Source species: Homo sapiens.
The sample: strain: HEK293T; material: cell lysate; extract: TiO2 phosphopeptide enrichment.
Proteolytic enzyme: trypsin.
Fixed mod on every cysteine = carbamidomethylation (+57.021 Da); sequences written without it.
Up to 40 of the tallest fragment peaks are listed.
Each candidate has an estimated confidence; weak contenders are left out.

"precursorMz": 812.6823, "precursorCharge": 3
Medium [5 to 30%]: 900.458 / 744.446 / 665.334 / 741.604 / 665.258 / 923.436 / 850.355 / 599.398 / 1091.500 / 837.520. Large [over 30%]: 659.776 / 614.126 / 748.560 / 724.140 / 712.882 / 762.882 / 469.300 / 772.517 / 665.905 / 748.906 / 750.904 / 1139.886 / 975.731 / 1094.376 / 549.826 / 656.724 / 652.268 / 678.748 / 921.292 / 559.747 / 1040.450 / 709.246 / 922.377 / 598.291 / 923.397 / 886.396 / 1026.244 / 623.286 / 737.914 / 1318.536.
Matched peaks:
- 665.258: y5
- 850.355: y7
- 1318.536: y11
- 659.776: y11++
- 922.377: b8
- 559.747: b10++
- 886.396: b16++
- 1091.500: y20-H3PO4++
Top candidate: RMEDEGGFPVPQENGQPES[Phospho]PR - strong
Modified residues: phosphorylation on S19 | Calculated monoisotopic mass: 2435.0213 Da | Intensity explained: 18% | Bonds covered: 4 of 20 | Protein's organism: Homo sapiens | Observed mass: 2435.025 Da | Stretches of unproven order: R1-F8, P9-V10, P11-N14, G15-Q16, P17-R21